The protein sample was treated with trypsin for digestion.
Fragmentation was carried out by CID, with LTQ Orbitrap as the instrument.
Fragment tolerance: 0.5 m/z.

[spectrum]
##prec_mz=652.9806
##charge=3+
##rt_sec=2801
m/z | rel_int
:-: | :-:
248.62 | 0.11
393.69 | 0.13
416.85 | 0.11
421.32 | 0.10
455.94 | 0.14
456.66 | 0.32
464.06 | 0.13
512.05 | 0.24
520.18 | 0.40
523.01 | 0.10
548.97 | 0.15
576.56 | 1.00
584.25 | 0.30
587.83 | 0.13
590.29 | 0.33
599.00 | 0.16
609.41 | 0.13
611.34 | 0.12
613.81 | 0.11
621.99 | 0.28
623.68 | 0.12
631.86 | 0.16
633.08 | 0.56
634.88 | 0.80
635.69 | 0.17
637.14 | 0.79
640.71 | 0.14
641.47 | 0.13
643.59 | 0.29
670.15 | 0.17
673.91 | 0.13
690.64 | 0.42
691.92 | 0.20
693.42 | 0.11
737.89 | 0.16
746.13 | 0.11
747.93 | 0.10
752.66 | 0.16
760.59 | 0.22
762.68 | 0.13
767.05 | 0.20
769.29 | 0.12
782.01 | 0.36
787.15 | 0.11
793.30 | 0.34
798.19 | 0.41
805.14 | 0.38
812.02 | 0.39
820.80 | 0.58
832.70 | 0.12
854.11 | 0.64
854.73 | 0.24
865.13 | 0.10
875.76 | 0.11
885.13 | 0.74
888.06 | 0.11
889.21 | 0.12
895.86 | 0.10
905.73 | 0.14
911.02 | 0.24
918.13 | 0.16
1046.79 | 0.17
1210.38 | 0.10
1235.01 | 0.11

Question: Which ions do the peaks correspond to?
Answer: y10++ 576.56 | y15++ 885.13 | y14++ 820.80 | y11++ 633.08 | y12++ 690.64 | y9++ 520.18 | b7 805.14 | y7 782.01 | y8++ 456.66 | y8 911.02 | b6 691.92 | b8 918.13 | a5 548.97 | b16++ 905.73 | y4 464.06 | b6-H2O or b12++ 673.91 | b7-H2O 787.15

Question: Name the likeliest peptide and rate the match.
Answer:
#1 GMQFLDLIQEGNM[Oxidation]GLM[Oxidation]K (99%)

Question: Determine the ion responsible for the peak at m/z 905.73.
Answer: For m/z 905.73, the assignment is b16++: the first 16 residues (GMQFLDLIQEGNMGLM), charge 2+.

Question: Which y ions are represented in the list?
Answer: y4, y7, y8, y9, y10, y11, y12, y14 and y15.

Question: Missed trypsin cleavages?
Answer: Zero missed sites.

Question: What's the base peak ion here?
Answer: What appears at m/z 576.56 is y10++, namely the last 10 residues (IQEGNMGLMK), charge 2+.